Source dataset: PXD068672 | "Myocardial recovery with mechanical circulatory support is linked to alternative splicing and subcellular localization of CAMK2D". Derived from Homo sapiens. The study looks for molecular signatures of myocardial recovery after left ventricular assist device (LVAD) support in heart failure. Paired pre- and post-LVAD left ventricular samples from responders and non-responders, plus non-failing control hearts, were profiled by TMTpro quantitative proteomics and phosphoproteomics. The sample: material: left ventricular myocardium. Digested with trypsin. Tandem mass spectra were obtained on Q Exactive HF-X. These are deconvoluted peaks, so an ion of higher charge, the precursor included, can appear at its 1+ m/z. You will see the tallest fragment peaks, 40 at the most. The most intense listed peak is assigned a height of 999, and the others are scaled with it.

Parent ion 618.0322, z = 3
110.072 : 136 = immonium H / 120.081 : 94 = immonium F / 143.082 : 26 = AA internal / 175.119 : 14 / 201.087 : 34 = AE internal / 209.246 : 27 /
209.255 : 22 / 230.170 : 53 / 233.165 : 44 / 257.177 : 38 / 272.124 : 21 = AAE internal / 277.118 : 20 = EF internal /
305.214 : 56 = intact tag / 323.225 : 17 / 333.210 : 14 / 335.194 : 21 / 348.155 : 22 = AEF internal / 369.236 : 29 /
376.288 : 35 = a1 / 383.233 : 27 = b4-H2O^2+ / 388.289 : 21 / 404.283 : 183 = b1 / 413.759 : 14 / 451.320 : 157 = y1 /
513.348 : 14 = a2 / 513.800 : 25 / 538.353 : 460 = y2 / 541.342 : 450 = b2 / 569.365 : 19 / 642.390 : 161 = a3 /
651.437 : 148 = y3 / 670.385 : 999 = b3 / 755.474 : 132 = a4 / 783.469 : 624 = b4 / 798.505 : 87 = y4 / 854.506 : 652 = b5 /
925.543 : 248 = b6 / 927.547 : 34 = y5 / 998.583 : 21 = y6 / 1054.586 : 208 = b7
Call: [+304.2071]-VHELAAEFISK[+304.2071]
Estimated confidence: confident, 99%
Modifications: a TMTpro tag on the N-terminus and a TMTpro tag on K11 | Elemental formula: C73[13C]14H140N16[15N]4O23 | Monoisotopic mass: 1851.0751 Da | Precursor mass error: -0.2 ppm | Share of listed intensity explained: 93% | Bonds covered: 10 of 10 | Source protein: Titin (TTN, Q8WZ42) | Organism: Homo sapiens | Measured neutral mass: 1851.075 Da